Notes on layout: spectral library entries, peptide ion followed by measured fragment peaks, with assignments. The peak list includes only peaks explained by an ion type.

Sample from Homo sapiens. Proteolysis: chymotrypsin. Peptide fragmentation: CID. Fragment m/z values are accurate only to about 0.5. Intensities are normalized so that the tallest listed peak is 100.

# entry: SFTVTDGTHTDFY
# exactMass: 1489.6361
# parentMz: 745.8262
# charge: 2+
# m/z;Abundance %;ion
329.19;12;y2
417.16;9;b4-H2O
633.32;46;b6-H2O
655.51;85;b12++
682.35;9;y5
691.25;7;b7-NH3
702.48;9;y12++
737.12;100;prec-H2O++
791.26;7;b8-H2O
840.28;11;y7
946.47;7;b9
955.38;12;y8
956.43;10;y8 M+1
1056.42;26;y9
1162.52;19;b11
1256.54;10;y11
1257.55;9;y11 M+1
1309.59;15;b12
END
Posterior probability: 99%